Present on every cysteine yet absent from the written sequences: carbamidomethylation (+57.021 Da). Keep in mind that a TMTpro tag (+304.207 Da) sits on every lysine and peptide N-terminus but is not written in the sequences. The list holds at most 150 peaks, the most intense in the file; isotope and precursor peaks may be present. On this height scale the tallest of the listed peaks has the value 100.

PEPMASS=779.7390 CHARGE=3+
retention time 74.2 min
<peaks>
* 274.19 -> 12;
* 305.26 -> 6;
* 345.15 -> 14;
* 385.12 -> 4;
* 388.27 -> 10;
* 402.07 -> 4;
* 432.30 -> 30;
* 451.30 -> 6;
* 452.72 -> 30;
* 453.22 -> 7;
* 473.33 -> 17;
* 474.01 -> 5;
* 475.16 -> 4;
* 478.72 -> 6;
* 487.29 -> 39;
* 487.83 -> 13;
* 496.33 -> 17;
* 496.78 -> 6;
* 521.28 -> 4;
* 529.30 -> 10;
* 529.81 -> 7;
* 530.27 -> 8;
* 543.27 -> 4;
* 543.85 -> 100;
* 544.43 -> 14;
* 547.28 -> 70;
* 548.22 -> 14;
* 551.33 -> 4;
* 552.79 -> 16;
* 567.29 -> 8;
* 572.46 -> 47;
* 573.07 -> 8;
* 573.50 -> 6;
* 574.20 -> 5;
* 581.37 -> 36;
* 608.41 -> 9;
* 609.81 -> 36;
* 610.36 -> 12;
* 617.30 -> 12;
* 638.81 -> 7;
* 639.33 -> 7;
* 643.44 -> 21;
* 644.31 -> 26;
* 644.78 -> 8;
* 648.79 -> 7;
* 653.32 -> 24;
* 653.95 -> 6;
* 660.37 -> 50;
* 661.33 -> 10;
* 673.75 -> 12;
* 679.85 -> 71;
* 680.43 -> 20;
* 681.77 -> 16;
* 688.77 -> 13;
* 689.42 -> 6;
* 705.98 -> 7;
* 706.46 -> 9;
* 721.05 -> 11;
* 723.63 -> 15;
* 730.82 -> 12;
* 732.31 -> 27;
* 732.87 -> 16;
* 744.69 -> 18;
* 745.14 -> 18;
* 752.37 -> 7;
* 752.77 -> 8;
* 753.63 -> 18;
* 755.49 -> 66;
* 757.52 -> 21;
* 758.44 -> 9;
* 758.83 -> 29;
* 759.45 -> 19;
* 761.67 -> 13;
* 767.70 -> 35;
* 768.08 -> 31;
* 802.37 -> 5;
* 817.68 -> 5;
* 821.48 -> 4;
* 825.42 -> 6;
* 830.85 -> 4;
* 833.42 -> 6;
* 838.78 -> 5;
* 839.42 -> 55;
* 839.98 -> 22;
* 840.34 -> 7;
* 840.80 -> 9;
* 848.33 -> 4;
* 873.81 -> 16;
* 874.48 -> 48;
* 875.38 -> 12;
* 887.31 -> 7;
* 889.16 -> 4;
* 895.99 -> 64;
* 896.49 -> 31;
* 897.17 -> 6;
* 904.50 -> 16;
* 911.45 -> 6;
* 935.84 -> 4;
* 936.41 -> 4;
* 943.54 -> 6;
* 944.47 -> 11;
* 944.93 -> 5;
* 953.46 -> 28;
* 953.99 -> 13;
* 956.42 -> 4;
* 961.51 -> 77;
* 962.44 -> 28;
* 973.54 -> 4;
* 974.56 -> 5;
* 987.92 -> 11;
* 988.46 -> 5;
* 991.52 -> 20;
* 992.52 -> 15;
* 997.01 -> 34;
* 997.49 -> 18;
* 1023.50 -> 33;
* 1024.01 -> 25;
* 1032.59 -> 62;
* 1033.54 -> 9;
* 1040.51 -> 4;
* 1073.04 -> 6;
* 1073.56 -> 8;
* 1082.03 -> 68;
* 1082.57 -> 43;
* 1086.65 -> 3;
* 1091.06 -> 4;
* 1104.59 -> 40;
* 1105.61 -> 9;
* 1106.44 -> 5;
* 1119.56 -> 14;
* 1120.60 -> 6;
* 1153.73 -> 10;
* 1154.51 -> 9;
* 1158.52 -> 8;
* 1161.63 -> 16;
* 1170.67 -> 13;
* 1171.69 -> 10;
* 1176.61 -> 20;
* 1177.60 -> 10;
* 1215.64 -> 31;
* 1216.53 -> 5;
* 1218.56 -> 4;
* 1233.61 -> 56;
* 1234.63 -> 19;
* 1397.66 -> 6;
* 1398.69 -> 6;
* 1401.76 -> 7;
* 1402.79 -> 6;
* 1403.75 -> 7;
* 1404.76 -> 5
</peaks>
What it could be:
#1 PAVANM(ox)SLGGSASDVLDSAVR (near certain)
Mods: oxidation on M6
Formula: C91[13C]7H166N26[15N]2O35S
Calculated mass: 2336.1967 Da
Error: -0.6 ppm
Share of listed intensity explained: 52%
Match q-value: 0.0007
Protein: Alkaline serine exoprotease A (KY5_0516c, A0A291Q224)
Organism: Streptomyces formicae
Neutral mass: 2336.195 Da
Fragment assignments:
y2 274.19
y3 345.15
y4 432.30
y5 547.28
y6 660.37
y7 759.45
y8 874.48
y9 961.51
y11 1119.56
y12 1176.61
y13 1233.61
y13^2 617.30
b2 473.33
b3 572.46
b4 643.44
b5 757.52
b6 904.50
b7 991.52
b8 1104.59
b9 1161.63
b10 1218.56
b10^2 609.81
b11^2 653.32
b13^2 732.31
b15^2 839.42
b16^2 895.99
b17^2 953.46
b18^2 997.01
b20^2 1082.03
y5-H2O 529.30
y9-H2O 943.54
b7-H2O 973.54
b8-H2O 1086.65
b11-H2O^2 644.31
b12-H2O^2 679.85
b19-H2O^2 1023.50
a3 544.43
y9-NH3 or b17-H2O^2 944.47
y10 or b19^2 1032.59
y5 isotope 548.22
y6 isotope 661.33
b5 isotope 758.44
y8 isotope 875.38
y9 isotope 962.44
b7 isotope 992.52
b8 isotope 1105.61
y11 isotope 1120.60
y12 isotope 1177.60
y13 isotope 1234.63

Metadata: Sample organism: Streptomyces formicae. Peptides were generated by digestion with trypsin. Mass spectrometer Orbitrap Eclipse, fragmentation CID. Fragments were measured at unit resolution, so match them within 0.5 m/z.